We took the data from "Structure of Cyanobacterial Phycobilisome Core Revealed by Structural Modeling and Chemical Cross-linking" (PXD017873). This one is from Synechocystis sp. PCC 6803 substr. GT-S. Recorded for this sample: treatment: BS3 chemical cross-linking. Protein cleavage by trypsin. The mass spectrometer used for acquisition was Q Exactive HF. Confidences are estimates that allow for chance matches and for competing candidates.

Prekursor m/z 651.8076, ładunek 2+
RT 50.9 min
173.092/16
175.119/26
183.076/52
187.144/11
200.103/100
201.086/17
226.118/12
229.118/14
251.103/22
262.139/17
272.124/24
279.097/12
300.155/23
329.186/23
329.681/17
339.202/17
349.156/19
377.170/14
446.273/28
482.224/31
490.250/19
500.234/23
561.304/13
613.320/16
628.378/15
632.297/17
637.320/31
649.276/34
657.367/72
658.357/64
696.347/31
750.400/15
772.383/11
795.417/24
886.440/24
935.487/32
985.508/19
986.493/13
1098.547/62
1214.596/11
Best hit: DYTQVYQVMR (confidence 90%)
Modified residues: none; Formula: C57H87N15O18S; Backbone bonds with an ion: 4 of 9; Protein match: Slr0907 protein (slr0907, Q55374); Protein's organism: Synechocystis sp.; Precursor neutral mass: 1301.601 Da; Order taken from the database: D1-Y2, T3-Q4, Y6-M9
What each peak is:
175.119 → y1
696.347 → y5
795.417 → y6
279.097 → b2
251.103 → a2